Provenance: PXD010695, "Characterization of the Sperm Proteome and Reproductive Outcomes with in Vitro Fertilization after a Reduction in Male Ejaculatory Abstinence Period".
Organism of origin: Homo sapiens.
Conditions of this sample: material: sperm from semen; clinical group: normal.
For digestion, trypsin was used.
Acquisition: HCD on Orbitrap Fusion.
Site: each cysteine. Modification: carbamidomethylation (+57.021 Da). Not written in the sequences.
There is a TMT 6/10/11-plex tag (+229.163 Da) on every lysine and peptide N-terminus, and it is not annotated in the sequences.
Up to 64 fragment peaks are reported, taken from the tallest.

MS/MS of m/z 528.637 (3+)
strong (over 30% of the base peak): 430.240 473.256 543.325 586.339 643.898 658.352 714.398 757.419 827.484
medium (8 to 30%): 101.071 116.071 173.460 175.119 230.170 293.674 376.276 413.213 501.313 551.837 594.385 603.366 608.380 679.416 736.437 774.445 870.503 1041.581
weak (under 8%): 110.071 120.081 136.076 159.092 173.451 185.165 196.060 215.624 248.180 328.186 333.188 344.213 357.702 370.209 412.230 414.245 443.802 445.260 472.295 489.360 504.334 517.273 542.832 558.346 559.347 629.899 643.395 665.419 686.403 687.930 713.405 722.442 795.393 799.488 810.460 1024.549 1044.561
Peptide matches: {"NELQLVDLPTGR": "99%"}
Mods: only the fixed ones
Formula: C66[13C]4H119N18[15N]O22
Intensity explained: 63%
Cleavages seen: 10 of 11
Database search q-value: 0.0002
Protein: WD repeat-containing protein 11 (WDR11, Q9BZH6)
Species: Homo sapiens
Observed mass: 1582.889 Da
Order not shown by the fragments: T10-G11
Annotation:
  175.12 y1
  333.19 y3
  430.24 y4
  215.62 y4++
  543.33 y5
  658.35 y6
  757.42 y7
  870.50 y8
  344.21 b1
  473.26 b2
  586.34 b3
  714.40 b4
  827.48 b5
  1041.58 b7
  412.23 y4-H2O
  413.21 y4-NH3
  370.21 y7-H2O++
  810.46 b5-NH3
  1024.55 b7-NH3
  445.26 a2
  558.35 a3
  686.40 a4
  799.49 a5
  328.19 internal LVD
  101.07 imm Q
  230.17 intact tag